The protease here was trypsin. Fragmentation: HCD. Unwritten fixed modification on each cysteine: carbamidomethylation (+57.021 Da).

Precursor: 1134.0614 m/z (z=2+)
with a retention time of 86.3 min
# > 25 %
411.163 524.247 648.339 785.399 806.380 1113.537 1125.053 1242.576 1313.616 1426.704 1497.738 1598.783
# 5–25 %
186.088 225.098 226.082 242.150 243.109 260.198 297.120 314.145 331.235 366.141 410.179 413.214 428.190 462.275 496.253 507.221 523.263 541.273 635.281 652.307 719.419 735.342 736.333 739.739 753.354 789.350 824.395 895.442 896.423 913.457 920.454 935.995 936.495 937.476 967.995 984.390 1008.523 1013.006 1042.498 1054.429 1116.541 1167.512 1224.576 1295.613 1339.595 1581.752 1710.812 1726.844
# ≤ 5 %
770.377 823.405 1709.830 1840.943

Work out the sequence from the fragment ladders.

Precursor m/z = 1134.0614, charge = 2+, neutral mass = 2266.108 Da.

Reading the y ions from the C-terminus, with water plus a proton (19.018) as the start:
y2 260.198: +241.180 = perhaps K + L/I (order unknown)
y3 331.235: +71.037 = A
y4 462.275: +131.040 = M
y(n) 648.339: +186.064 = perhaps W, or A + D, or E + G (order unknown)
y(n) 785.399: +137.060 = H
y(n) 913.457: +128.058 = Q
y(n) 1042.498: +129.041 = E
y(n) 1113.537: +71.039 = A
y(n) 1242.576: +129.039 = E
y(n) 1313.616: +71.040 = A
y(n) 1426.704: +113.088 = L/I
y(n) 1497.738: +71.034 = A
y(n) 1598.783: +101.045 = T
y(n) 1726.844: +128.061 = Q
Step from the last y ion to MH+: 540.27 = an unread stretch

The b series goes from the N-terminus, and its starting value is a proton (1.007):
b2 243.109: +242.102 = perhaps N + Q (order unknown)
b3 314.145: +71.036 = A
b4 428.190: +114.045 = N
b5 541.273: +113.083 = L/I
b7 770.377: +229.104 = perhaps Q + T (order unknown)

What the steps support is [gap 242.102]ANLQTALAEAEQH[gap 186.064]MA[gap 241.180]; they leave the rest open. Any L could be I.

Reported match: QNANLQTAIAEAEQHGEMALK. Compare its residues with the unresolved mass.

The gap of 242.102 is QN, calculated 242.102.
The gap of 186.064 is GE, calculated 186.064.
The gap of 241.180 is LK, calculated 241.179.
Its calculated mass is 2266.101 Da, and the precursor gives 2266.108.

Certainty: 99%
Fragment annotation:
y(12)	1313.616
b(5)-NH3	524.247
y(13)	1426.704
p-H2O(2+)	1125.053
b(4)-NH3	411.163
y(15)	1598.783
y(11)	1242.576
y(14)	1497.738
y(10)	1113.537
y(7)	785.399
y(6)	648.339
b(6)-NH3	652.307
b(9)-H2O	936.495
y(9)	1042.498
y(8)	913.457
b(5)	541.273
b(4)	428.190
b(3)	314.145
b(2)	243.109
b(7)-NH3	753.354
b(4)-H2O	410.179
y(16)	1726.844
b(8)-NH3	824.395
b(3)-NH3	297.120
internal NA	186.088
b(5)-H2O	523.263
b(2)-NH3	226.082
b(9)-NH3	937.476
b(2)-H2O	225.098
y(4)	462.275
internal NANL	413.214
y(2)	260.198
y(12)-H2O	1295.613
y(11)-H2O	1224.576
y(8)-NH3	896.423
y(15)-NH3	1581.752
internal LQ	242.150
y(3)	331.235
y(19)(2+)	1013.006
y(8)-H2O	895.442
y(16)-NH3	1709.830
b(7)	770.377
b(8)-H2O	823.405